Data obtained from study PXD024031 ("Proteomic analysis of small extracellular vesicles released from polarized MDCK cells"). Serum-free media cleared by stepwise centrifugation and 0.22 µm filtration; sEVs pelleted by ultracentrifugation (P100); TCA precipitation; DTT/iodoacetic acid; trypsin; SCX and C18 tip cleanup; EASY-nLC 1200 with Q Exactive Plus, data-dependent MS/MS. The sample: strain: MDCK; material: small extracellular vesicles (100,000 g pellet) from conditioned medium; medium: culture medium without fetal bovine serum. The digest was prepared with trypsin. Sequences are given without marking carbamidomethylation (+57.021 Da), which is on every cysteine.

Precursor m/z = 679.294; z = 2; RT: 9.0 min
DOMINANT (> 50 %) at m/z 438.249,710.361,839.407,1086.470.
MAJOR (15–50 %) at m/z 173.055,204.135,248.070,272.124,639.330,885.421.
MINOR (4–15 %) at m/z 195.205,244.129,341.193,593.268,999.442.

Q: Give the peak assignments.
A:
* 173.055 = b2
* 204.135 = y2
* 244.129 = a3
* 248.070 = SC internal
* 272.124 = b3
* 341.193 = y3
* 438.249 = y4
* 593.268 = y11++
* 639.330 = y6
* 710.361 = y7
* 839.407 = y8
* 999.442 = y9
* 1086.470 = y10

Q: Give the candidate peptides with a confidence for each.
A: {"DGVSCEASNPHGK": "very strong"}